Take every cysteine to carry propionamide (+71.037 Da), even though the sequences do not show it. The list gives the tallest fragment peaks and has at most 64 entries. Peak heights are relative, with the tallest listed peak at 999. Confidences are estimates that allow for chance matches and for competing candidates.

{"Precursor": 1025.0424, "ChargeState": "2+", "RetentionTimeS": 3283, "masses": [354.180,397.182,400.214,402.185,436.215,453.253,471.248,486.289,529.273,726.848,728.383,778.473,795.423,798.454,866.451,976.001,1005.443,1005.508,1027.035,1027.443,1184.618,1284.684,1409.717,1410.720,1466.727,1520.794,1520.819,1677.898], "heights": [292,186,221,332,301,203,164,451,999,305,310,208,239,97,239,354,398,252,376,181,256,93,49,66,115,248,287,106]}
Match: [Formyl]-VQSKIGSLDNITHVPGGGNK [doubtful]; VQSK[Formyl]IGSLDNITHVPGGGNK [doubtful]
Marked peaks (first sequence):
  453.253 b4-H2O
  471.248 b4
  529.273 y6
  728.383 b7
  866.451 y9
  1284.684 b12
  1520.819 b14

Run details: Species sampled: Homo sapiens. Sample conditions: material: cerebral cortex; clinical group: chronic traumatic encephalopathy; extract: sarkosyl-insoluble fraction. Proteolysis: trypsin. Instrument used: timsTOF Pro.